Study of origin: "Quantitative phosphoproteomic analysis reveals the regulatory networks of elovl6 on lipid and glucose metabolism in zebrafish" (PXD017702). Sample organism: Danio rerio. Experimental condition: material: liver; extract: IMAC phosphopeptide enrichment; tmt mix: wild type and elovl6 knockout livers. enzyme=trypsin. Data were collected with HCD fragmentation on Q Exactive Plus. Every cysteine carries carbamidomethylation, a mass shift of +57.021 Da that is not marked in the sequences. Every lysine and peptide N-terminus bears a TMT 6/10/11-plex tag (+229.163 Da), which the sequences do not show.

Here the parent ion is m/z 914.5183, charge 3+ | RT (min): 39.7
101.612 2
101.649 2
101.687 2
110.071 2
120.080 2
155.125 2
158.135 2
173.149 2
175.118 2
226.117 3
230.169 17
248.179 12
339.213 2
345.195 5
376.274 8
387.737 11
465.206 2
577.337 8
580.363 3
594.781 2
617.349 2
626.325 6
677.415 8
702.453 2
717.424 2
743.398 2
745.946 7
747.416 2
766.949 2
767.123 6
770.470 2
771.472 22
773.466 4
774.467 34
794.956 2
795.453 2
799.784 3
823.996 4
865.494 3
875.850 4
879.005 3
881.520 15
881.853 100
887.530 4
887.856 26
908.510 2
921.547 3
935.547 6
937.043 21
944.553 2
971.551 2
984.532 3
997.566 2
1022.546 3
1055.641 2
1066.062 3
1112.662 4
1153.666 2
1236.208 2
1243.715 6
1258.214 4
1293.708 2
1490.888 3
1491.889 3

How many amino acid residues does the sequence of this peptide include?
Residue count: 19.

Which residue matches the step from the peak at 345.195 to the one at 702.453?
Delta = 357.258; match: lysine (K) with a TMT 6/10/11-plex tag (residue mass 357.258).

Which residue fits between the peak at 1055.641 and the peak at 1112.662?
Observed 57.021, residue mass 57.021, matched to glycine (G).

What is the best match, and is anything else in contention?
DKS[Phospho]PERPPAIGPALPPGFK
Chance of being right: 99%

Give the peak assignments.
376.274 (y1); 580.363 (y3); 677.415 (y4); 339.213 (y4 2+); 774.467 (y5); 387.737 (y5 2+); 1055.641 (y8); 1112.662 (y9); 1490.888 (y13); 745.946 (y13 2+); 823.996 (y14 2+); 937.043 (y16 2+); 799.784 (y18 3+); 345.195 (b1); 702.453 (b2); 626.325 (b6 2+); 984.532 (b14 2+); 971.551 (y17-H3PO4 2+); 771.472 (b3-H3PO4); 997.566 (b5-H3PO4); 1153.666 (b6-H3PO4); 577.337 (b6-H3PO4 2+); 794.956 (b11-H3PO4 2+); 879.005 (b13-H3PO4 2+); 935.547 (b14-H3PO4 2+); 881.853 (prec-H3PO4 3+); 908.510 (prec-H2O 3+); 226.117 (int. GPA); 120.080 (Imm-F); 230.169 (cleaved tag); 795.453 (b11-H3PO4 2+ isotope); 1491.889 (y13 isotope)